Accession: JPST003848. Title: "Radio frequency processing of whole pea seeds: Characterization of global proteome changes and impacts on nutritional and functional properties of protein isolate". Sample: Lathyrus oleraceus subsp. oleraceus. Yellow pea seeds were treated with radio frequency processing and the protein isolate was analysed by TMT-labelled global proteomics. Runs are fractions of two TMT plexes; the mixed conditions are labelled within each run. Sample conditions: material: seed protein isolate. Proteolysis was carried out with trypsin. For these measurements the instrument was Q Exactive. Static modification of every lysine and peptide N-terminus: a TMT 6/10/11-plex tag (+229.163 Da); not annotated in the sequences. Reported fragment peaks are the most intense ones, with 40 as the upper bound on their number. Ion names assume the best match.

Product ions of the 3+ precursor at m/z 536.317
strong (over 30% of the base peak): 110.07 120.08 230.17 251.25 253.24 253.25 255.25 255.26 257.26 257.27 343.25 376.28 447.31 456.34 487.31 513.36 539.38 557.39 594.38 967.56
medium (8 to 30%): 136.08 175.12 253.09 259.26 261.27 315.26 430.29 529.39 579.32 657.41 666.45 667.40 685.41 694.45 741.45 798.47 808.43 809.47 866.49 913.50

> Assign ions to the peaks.
376.28 = y1+, 447.31 = y2+, 594.38 = y3+, 741.45 = y4+, 798.47 = y5+, 913.50 = y6+, 343.25 = b1+, 456.34 = b2+, 557.39 = b3+, 694.45 = b4+, 809.47 = b5+, 866.49 = b6+, 430.29 = y2-NH3+, 539.38 = b3-H2O+, 315.26 = a1+, 529.39 = a3+, 666.45 = a4+, 253.09 = HN[Deamidated] internal, 110.07 = imm. H, 120.08 = imm. F, 230.17 = intact tag

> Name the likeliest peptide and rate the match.
LLTHN[Deamidated]GFFAK 0.99

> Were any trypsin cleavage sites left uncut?
None.

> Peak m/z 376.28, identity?
m/z 376.28 is labelled y1+, which refers to the last residue (K), charge 1+.

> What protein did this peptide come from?
(+)-6a-hydroxymaackiain 3-O-methyltransferase 1 (HMM1, O24305, Pisum sativum), residues 77 to 86 (not unique: other genes encoding it, 2).

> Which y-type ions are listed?
y1, y2, y3, y4, y5 and y6.